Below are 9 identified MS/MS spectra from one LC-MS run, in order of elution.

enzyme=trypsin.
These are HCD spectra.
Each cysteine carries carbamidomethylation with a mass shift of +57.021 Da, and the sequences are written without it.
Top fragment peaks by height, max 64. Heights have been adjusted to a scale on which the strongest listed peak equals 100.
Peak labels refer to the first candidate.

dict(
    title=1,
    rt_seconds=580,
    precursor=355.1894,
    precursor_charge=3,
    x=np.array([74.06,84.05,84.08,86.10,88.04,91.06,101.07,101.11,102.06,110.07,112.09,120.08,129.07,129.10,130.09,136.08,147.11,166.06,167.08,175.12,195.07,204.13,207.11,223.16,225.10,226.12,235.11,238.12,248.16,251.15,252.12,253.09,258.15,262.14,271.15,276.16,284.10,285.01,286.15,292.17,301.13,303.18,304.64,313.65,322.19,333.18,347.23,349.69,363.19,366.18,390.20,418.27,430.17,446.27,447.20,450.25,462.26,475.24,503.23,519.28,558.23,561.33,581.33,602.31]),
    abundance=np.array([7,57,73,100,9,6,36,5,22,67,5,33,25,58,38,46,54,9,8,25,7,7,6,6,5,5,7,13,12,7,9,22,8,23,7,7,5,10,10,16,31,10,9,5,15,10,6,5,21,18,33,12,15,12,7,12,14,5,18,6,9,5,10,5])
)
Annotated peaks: y1 (147.11); y1++ (74.06); y2 (276.16); y3 (363.19); y4 (462.26); y5 (561.33); y6++ (349.69); b2 (253.09); b3 (366.18); b4 (503.23); b4++ (252.12); b5 (602.31); y1-H2O (129.10); y1-NH3 (130.09); y2-H2O (258.15); a1 (88.04); a2 (225.10); a4 (475.24); imm(E-H2O) (84.05); imm(K-NH3) (84.08); imm(L/I) (86.10); imm(K) (101.11); imm(E) (102.06); imm(H) (110.07)
Best match: DHIHVVSEK, 99%
Modifications: none | Measured neutral mass: 1062.546 Da
Looks chimeric with: YHEQLGADK, 3+, precursor 354.17. Ions: y2 (262.14); b2 (301.13); y3 (333.18); y4 (390.20); b3 (430.17); b4 (558.23)

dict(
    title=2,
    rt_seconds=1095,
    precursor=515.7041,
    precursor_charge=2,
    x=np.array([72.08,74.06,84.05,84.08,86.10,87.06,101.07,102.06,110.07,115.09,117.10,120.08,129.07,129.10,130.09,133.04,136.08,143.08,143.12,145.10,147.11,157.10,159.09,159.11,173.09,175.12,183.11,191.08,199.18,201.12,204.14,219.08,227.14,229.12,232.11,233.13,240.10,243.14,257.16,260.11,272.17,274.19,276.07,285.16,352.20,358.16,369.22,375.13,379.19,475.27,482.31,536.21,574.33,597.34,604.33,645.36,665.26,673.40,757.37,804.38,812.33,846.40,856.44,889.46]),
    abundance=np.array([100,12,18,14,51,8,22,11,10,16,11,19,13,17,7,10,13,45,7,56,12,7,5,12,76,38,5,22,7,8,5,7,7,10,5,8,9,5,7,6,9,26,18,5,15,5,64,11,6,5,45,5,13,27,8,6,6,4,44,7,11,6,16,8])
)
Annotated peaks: y1 (147.11); y4 (536.21); y5 (665.26); y6 (812.33); b2 (219.08); y1-H2O (129.10); y1-NH3 (130.09); a2 (191.08); imm(E-H2O) (84.05); imm(K-NH3) (84.08); imm(N) (87.06); imm(E) (102.06); imm(F) (120.08); imm(C(cam)) (133.04)
Best match: SMFEDCNK, 90%
Modifications: only the fixed ones | Measured neutral mass: 1029.394 Da
Looks chimeric with: TAVCDIPPR, 2+, precursor 514.77. Ions: b2 (173.09); y1 (175.12); y3 (369.22); y4 (482.31); y5 (597.34); y6 (757.37); y7 (856.44)

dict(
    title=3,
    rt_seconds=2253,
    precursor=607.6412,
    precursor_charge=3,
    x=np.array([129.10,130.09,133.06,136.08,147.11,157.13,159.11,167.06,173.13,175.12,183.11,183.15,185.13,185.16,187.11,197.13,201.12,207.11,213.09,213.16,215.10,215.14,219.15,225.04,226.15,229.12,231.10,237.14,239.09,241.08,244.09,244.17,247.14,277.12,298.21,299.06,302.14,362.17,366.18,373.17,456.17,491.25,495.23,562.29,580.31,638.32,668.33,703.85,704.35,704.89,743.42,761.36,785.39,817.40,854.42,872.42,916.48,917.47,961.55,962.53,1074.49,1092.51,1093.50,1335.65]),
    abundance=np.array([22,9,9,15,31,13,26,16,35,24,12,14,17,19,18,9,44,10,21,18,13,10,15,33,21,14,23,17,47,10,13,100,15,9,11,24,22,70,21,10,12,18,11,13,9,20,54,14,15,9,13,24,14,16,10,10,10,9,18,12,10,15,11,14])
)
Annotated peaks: y1 (147.11); y2 (244.17); y11++ (562.29); y13 (1335.65); y13++ (668.33); y14++ (703.85); y15++ (761.36); y17++ (854.42); b2 (201.12); y1-H2O (129.10); y1-NH3 (130.09); y2-H2O (226.15); b2-H2O (183.11); a2 (173.13); DGA internal (244.09); SVD internal (302.14); SVDA internal (373.17); PDGAD internal (456.17); y14++ isotope (704.35)
Best match: ISVDAPDGADHGEVTLPK, 99%
Modifications: none | Measured neutral mass: 1819.902 Da

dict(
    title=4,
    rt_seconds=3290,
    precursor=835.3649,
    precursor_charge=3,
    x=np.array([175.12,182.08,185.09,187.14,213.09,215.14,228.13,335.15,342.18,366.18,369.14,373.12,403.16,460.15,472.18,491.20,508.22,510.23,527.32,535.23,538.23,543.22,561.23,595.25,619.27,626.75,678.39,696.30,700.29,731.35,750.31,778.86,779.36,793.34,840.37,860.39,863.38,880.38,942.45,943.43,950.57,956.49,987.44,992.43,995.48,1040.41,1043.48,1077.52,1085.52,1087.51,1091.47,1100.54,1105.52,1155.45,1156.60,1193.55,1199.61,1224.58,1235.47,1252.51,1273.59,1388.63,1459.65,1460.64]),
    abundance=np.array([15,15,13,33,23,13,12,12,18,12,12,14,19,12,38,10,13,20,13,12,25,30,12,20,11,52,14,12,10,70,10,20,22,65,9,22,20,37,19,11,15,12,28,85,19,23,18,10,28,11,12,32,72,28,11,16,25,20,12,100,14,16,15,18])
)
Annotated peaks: y4 (508.22); y5 (595.25); y6 (696.30); y7 (793.34); y8 (880.38); y9 (1040.41); y10 (1155.45); y11 (1252.51); y11++ (626.75); y12++ (700.29); b5 (538.23); b7 (750.31); b8 (863.38); b9 (992.43); b10 (1105.52); y4-NH3 (491.20); y11-NH3 (1235.47); b10-H2O (1087.51); a5 (510.23); a10 (1077.52); SP internal (185.09); PD internal (213.09); LDH internal (366.18); PDC internal (373.12); PDCS internal (460.15)
Best match: GDLDHPDLELFPDCSPTSNSCK, 99%
Modifications: only the fixed ones | Measured neutral mass: 2503.073 Da

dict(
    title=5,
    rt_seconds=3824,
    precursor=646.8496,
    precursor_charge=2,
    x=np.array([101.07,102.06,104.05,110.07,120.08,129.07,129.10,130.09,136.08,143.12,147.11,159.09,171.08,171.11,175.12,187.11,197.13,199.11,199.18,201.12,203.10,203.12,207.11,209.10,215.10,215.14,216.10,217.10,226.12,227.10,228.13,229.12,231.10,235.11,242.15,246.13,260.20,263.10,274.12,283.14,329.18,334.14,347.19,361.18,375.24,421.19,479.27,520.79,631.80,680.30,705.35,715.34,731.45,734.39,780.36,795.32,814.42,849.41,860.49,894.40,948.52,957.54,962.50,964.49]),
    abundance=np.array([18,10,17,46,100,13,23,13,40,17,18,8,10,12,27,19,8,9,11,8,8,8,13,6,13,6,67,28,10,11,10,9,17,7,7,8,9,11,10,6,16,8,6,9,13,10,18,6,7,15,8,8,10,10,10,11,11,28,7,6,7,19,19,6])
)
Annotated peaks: y1 (147.11); y2 (260.20); y6 (731.45); y7 (860.49); y8 (957.54); y8++ (479.27); b2 (235.11); y1-H2O (129.10); y1-NH3 (130.09); y9-H2O++ (520.79); b2-H2O (217.10); a2 (207.11); imm(E) (102.06); imm(F) (120.08); imm(W) (159.09)
Best match: FSTPEWATILK, 99%
Modifications: none | Measured neutral mass: 1291.685 Da

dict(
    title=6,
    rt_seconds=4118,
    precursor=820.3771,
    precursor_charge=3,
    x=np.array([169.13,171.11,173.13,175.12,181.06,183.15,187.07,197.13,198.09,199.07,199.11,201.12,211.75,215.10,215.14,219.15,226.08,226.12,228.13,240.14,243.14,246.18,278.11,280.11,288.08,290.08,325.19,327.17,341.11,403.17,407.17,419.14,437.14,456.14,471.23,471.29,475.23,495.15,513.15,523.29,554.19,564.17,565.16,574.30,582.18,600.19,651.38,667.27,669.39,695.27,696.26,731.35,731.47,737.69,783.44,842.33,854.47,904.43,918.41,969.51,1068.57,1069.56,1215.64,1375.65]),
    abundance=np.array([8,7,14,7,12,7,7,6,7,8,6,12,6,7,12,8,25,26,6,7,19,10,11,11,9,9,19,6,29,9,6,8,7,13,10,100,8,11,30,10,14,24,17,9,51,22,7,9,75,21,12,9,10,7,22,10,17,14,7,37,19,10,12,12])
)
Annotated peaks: y2 (246.18); y4 (471.29); y6 (669.39); y7 (783.44); y8 (854.47); y9 (969.51); y10 (1068.57); y11 (1215.64); y12 (1375.65); b2 (226.08); b3 (341.11); b4 (456.14); b5 (513.15); b6 (600.19); b8 (842.33); y6-H2O (651.38); b5-H2O (495.15); b6-H2O (582.18); b7-H2O (695.27); a2 (198.09); PT-CO internal (171.11); SL-CO internal (173.13); DA internal (187.07); PT internal (199.11); SL internal (201.12); VD internal (215.10); LE-CO internal (215.14); PQ internal (226.12); QV internal (228.13); LE internal (243.14); DDG internal (288.08); EC internal (290.08); PQV internal (325.19); TPQ internal (327.17); LEC internal (403.17); CFV internal (407.17); PTPQV internal (523.29)
Best match: [Gln->pyro-Glu]-QNDDGSLELECFVDANPTPQVK, 99%
Modifications: cyclisation to pyroglutamate on the N-terminus | Measured neutral mass: 2458.109 Da

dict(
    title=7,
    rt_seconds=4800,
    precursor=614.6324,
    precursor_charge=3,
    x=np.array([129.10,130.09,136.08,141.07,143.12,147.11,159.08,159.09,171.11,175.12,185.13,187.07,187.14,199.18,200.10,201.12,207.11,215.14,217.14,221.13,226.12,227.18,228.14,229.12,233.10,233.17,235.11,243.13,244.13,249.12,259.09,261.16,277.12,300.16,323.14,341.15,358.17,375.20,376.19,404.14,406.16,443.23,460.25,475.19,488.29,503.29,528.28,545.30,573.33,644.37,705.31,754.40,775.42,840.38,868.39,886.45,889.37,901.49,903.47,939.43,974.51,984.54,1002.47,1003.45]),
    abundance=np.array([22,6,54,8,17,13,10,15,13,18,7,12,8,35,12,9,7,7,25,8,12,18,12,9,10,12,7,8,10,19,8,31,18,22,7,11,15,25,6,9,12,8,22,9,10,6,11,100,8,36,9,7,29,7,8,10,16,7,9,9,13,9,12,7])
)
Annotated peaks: y1 (147.11); y2 (261.16); y3 (375.20); y4 (488.29); y5 (545.30); y6 (644.37); y7 (775.42); y8 (903.47); y9 (974.51); b2 (187.07); b3 (300.16); b6 (705.31); y1-H2O (129.10); y1-NH3 (130.09); y2-NH3 (244.13); y3-NH3 (358.17); y5-NH3 (528.28); y8-NH3 (886.45); a2 (159.08); GL-CO internal (143.12); GL internal (171.11); AQ internal (200.10); DL-CO internal (201.12); YA-CO internal (207.11); LN internal (228.14); DL internal (229.12); YA internal (235.11); FE-CO internal (249.12); EE internal (259.09); FE internal (277.12); FEE internal (406.16); imm(Y) (136.08)
Best match: ADLFEEYAQMVGLNNK, 99%
Modifications: none | Measured neutral mass: 1840.875 Da

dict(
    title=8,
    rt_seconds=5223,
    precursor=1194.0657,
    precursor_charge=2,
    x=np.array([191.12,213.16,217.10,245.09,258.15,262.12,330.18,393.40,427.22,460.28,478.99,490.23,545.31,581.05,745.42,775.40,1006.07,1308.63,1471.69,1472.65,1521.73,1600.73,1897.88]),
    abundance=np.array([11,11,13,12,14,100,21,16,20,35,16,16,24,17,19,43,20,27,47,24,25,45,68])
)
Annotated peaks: y4 (460.28); y6 (775.40); y11 (1308.63); y12 (1471.69); y13 (1600.73); y16 (1897.88); b2 (262.12); b4 (490.23); y2-H2O (258.15); b2-NH3 (245.09); PSLE internal (427.22)
Best match: FNLDPSLEYSDSMIWEALEK, 90%
Modifications: none | Measured neutral mass: 2386.117 Da

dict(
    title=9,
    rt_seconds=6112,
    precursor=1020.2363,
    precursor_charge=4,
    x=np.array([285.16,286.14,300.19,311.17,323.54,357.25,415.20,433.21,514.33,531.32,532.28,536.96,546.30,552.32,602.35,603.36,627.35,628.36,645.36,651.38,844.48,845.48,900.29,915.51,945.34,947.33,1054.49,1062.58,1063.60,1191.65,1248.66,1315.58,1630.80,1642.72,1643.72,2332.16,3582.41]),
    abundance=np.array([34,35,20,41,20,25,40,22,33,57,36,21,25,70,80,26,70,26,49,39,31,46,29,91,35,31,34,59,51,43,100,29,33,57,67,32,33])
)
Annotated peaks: y3 (357.25); y5 (531.32); y6 (602.35); y8 (844.48); y9 (915.51); y10 (1062.58); y11 (1191.65); y12 (1248.66); b4 (433.21); b5 (546.30); b6 (645.36); b4-H2O (415.20); b6-H2O (627.35); SLV internal (300.19); VPN internal (311.17); PNVLQ internal (552.32); PNVLQV internal (651.38)
Best match: LMTSLVPNVLQVCNETSDEDDSDGPLGEFAELASSLPK, 90%
Modifications: only the fixed ones | Measured neutral mass: 4076.916 Da